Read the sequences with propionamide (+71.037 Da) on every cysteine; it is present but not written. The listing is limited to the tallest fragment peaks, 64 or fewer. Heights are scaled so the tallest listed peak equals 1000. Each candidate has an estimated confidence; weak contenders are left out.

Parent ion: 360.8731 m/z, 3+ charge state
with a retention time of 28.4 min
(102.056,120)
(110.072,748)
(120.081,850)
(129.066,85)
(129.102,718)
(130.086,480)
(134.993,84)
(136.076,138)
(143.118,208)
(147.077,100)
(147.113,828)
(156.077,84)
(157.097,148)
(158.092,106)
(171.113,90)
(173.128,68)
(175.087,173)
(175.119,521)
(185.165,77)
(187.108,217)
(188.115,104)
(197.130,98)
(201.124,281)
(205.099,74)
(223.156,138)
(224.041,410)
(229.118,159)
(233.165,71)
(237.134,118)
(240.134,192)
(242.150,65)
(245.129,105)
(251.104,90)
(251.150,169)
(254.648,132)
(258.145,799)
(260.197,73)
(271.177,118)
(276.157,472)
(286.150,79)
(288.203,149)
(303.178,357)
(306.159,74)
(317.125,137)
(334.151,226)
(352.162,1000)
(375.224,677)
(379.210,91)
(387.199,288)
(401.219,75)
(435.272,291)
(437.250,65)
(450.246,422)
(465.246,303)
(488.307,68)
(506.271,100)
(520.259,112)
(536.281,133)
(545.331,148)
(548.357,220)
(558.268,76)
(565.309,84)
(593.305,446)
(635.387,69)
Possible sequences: {"DVHLAGLVEK": "99%"}
Modified residues: none | Calculated monoisotopic mass: 1079.5975 Da | Precursor mass error: -0.0 ppm | Bonds covered: 7 of 9 | Measured neutral mass: 1079.597 Da | Stretches of unproven order: D1-H3
Identified fragments: {"imm E": 102.056, "imm H": 110.072, "int AG": 129.066, "y_1-H2O": 129.102, "y_1-NH3": 130.086, "int GL-CO": 143.118, "y_1": 147.113, "int GL": 171.113, "a_2": 187.108, "y_3++": 188.115, "int VE-CO": 201.124, "int HL-CO": 223.156, "int VE": 229.118, "int VH": 237.134, "int LAG": 242.150, "int HL": 251.150, "y_2-H2O": 258.145, "y_2": 276.157, "b_3-H2O": 334.151, "b_3": 352.162, "y_3": 375.224, "int HLAG": 379.210, "a_4": 437.250, "b_4": 465.246, "y_4": 488.307, "b_5": 536.281, "y_5": 545.331, "a_6": 565.309, "b_6": 593.305}

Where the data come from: The proteins had been digested by trypsin. These spectra were measured on Q Exactive.